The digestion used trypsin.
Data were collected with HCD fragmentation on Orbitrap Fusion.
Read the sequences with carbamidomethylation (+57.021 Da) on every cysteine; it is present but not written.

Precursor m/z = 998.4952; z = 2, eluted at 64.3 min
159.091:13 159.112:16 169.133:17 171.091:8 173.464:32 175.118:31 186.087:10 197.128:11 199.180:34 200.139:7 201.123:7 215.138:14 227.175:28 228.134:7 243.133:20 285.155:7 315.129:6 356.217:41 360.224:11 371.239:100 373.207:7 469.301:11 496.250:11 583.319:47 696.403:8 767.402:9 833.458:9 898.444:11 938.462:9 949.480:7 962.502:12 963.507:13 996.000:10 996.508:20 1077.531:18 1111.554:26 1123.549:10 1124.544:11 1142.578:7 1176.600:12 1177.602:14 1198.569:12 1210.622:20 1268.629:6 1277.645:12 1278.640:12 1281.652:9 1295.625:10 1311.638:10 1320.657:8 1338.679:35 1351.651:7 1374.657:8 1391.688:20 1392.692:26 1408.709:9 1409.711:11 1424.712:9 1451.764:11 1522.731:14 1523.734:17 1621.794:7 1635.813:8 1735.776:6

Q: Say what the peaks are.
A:
| m/z | ion |
|---|---|
| 175.118 | y1 +R |
| 496.250 | y4 +YTG |
| 767.402 | y7 +TGI |
| 898.444 | y8 +M |
| 1111.554 | y10 +NV |
| 1210.622 | y11 +V |
| 1281.652 | y12 +A |
| 1338.679 | y13 +G |
| 1451.764 | y14 +L |
| 186.087 | b2 +GQ |
| 315.129 | b3 +E |

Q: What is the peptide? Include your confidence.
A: GQETELGAVNVMTGIYTGR (0.99)

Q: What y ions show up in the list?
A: y1, y4, y7, y8, y10, y11, y12, y13 and y14.

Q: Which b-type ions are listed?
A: b2 and b3.

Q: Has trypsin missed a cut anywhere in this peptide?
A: No missed cleavages.